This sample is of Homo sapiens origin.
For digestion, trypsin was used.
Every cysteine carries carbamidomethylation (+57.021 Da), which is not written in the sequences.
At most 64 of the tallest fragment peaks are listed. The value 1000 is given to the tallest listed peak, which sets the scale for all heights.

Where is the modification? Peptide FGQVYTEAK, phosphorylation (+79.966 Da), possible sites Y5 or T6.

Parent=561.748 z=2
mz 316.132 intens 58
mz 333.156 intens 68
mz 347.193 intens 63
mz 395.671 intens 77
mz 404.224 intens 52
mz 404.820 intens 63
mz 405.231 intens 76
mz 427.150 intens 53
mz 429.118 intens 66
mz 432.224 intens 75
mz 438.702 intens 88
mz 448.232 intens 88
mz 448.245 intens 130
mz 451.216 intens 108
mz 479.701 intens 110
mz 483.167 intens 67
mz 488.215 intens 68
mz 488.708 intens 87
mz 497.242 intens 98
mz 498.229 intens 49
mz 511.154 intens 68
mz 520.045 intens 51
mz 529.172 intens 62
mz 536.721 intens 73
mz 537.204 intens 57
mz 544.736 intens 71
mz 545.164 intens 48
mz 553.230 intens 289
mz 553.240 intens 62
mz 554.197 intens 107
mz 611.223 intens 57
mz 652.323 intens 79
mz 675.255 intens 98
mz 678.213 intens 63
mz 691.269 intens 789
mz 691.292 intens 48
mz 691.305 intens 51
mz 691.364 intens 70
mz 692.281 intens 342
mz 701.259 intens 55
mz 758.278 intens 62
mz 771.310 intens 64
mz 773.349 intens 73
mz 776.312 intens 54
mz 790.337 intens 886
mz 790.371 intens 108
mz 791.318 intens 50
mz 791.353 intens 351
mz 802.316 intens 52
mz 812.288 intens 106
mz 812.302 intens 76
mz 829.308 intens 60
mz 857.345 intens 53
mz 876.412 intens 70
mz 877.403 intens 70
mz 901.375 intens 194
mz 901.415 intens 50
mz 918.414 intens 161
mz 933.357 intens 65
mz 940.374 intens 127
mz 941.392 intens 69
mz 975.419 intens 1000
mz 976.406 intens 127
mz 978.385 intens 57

The peptide is FGQVY[+79.9663]TEAK; the site is Y5. Putting the modification on Y5 matches y4 at 448.245 and b5 at 675.255; putting it on T6 does not.

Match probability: 99%
Explained peaks: y8 (975.419); y6 (790.337); y5 (691.269); prec-NH3^2 (553.230); y7-NH3 (901.375); y4 (448.245); y8-NH3^2 (479.701); b5 (675.255); y6^2 (395.671); b4 (432.224); b3 (333.156); y8^2 (488.215); y3 (347.193); b3-NH3 (316.132); b6 (776.312); internal-Y[+79.9663]TEA (545.164)